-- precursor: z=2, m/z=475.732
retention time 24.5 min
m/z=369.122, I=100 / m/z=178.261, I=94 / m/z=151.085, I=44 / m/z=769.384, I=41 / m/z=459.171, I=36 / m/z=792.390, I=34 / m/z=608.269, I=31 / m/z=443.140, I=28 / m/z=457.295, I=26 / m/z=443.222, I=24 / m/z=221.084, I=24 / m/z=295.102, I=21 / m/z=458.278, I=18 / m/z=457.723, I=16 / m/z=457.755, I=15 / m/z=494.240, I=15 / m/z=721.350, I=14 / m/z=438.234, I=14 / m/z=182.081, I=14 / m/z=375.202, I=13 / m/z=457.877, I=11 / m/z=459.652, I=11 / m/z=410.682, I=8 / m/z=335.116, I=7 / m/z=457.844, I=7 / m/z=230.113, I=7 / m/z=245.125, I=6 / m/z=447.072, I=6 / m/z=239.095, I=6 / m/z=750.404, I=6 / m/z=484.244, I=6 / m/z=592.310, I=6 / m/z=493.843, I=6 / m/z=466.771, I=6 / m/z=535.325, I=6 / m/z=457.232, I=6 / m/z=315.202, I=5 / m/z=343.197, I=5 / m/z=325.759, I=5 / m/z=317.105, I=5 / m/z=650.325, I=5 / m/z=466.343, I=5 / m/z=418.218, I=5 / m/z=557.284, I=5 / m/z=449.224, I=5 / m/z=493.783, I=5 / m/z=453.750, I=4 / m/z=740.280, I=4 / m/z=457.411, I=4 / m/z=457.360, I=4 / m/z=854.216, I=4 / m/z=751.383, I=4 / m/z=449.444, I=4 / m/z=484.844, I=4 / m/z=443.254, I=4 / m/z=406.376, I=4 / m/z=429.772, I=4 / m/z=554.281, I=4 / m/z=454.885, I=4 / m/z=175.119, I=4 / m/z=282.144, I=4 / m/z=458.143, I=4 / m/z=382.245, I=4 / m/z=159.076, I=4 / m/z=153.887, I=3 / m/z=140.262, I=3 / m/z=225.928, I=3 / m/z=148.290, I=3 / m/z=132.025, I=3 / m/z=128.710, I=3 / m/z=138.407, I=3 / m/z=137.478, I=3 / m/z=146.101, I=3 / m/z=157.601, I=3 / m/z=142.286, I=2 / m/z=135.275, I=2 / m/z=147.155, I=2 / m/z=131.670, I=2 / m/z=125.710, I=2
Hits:
* SAAITHSTY - very high
Mods: none | Elemental formula: C41H63N11O15 | Calculated mass: 949.4505 Da | Intensity explained: 18% | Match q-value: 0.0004 | Protein match: Nucleolar protein 4-like (NOL4L, Q96MY1) | Location: 310-318 | Precursor neutral mass: 949.449 Da | Order not fixed by the main ion series: S1-A2, T5-T8
Peaks accounted for: 769.384 = b8, 792.390 = y7, 608.269 = y5, 721.350 = y6, 182.081 = y1, 230.113 = b3, 315.202 = a4, 343.197 = b4, 650.325 = b7-H2O, 159.076 = b2

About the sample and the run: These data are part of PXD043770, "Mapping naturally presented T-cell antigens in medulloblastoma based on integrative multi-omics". In terms of species, the sample is from Homo sapiens. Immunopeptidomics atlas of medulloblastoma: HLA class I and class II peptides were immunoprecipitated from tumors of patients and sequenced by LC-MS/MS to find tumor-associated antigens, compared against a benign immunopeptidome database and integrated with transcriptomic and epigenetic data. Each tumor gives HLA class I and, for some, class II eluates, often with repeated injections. Data were acquired on peptides that had not been treated with a protease. Which instrument and fragmentation? Orbitrap Fusion Lumos and CID.